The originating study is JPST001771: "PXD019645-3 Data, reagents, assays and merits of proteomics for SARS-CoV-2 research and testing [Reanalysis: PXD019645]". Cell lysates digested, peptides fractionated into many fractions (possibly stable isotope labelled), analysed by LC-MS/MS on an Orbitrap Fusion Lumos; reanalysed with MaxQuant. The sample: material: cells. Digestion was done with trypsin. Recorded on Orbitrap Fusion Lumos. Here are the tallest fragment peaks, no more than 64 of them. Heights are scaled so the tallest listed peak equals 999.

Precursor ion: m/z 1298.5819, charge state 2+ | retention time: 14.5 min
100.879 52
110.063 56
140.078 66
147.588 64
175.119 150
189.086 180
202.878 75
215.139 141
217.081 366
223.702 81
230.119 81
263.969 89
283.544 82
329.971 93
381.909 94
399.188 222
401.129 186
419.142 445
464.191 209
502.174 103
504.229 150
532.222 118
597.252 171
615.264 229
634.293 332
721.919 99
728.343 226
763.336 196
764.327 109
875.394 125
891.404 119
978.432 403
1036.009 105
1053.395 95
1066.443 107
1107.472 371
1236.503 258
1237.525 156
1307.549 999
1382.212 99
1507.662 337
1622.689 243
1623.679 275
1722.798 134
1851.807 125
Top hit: SESDITIEVDSIAEESQEGLC[Carbamidomethyl]ER
Conf.: 99%
Formula: C104H170N28O47S; Precursor mass error: -0.1 ppm
Explained peaks: [(175.119, "y1+"), (189.086, "a2+"), (215.139, "internal IT"), (217.081, "b2+"), (401.129, "b4-H2O+"), (419.142, "b4+"), (464.191, "y3+"), (504.229, "a5+"), (532.222, "b5+"), (615.264, "b6-H2O+"), (634.293, "y5+"), (728.343, "b7-H2O+"), (763.336, "y6+"), (875.394, "b8+"), (891.404, "y7+"), (978.432, "y8+"), (1107.472, "y9+"), (1236.503, "y10+"), (1307.549, "y11+"), (1507.662, "y13+"), (1622.689, "y14+")]